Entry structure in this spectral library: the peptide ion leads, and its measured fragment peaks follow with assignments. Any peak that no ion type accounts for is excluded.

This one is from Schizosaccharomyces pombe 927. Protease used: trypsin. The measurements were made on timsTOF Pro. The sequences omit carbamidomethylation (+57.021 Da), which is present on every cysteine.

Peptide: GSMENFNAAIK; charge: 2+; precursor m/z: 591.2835
1. 777.42;1000 (y7)
2. 906.47;635 (y8)
3. 663.38;462 (y6)
4. 888.45;342 (y8-H2O)
5. 333.15;141 (int(FNA))
6. 260.20;111 (y2)
7. 331.24;102 (y3)
8. 516.31;89 (y5)
9. 1037.51;87 (y9)
10. 502.17;81 (b5-NH3)
Reliability: confident

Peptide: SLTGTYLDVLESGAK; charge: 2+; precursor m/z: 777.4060
1. 931.51;1000 (y9)
2. 818.42;976 (y8)
3. 604.33;739 (y6)
4. 491.24;411 (y5)
5. 362.20;387 (y4)
6. 1094.58;352 (y10)
7. 1252.63;288 (y12)
8. 703.40;254 (y7)
9. 1195.61;252 (y11)
10. 341.18;196 (b4-H2O)
11. 800.41;181 (y8-H2O)
12. 1353.69;152 (y13)
13. 328.19;142 (int(LDV))
14. 442.23;139 (b5-H2O)
15. 605.29;135 (b6-H2O)
16. 768.90;122 (prec-NH3 2+)
17. 275.17;103 (y3)
18. 623.31;99 (b6)
Reliability: confident

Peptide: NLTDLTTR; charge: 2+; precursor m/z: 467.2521
1. 706.37;1000 (y6)
2. 490.30;466 (y4)
3. 605.33;434 (y5)
4. 377.21;124 (y3)
5. 819.46;117 (y7)
6. 259.14;87 (y2-NH3)
7. 688.37;71 (y6-H2O)
8. 276.16;42 (y2)
9. 312.15;40 (b3-NH3)
10. 588.30;32 (y5-NH3)
11. 472.29;32 (y4-H2O)
12. 360.19;31 (y3-NH3)
13. 431.21;27 (int(TDLT))
14. 228.13;22 (b2)
Reliability: confident

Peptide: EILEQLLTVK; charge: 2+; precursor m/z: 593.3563
1. 701.45;1000 (y6)
2. 830.50;979 (y7)
3. 943.58;761 (y8)
4. 371.19;746 (int(LEQ))
5. 573.39;501 (y5)
6. 460.31;465 (y4)
7. 484.27;368 (int(ILEQ))
8. 215.14;321 (a2)
9. 347.23;302 (y3)
10. 684.43;295 (y6-NH3)
11. 812.49;249 (y7-H2O)
12. 338.21;215 (b3-H2O)
13. 456.28;184 (int(QLLT))
14. 356.22;123 (b3)
15. 595.31;121 (b5-H2O)
16. 442.30;99 (y4-H2O)
17. 467.25;99 (b4-H2O)
18. 708.39;96 (b6-H2O)
19. 353.18;88 (int(LEQ-H2O))
20. 329.21;82 (y3-H2O)
21. 813.46;79 (y7-NH3)
22. 683.44;77 (y6-H2O)
Reliability: confident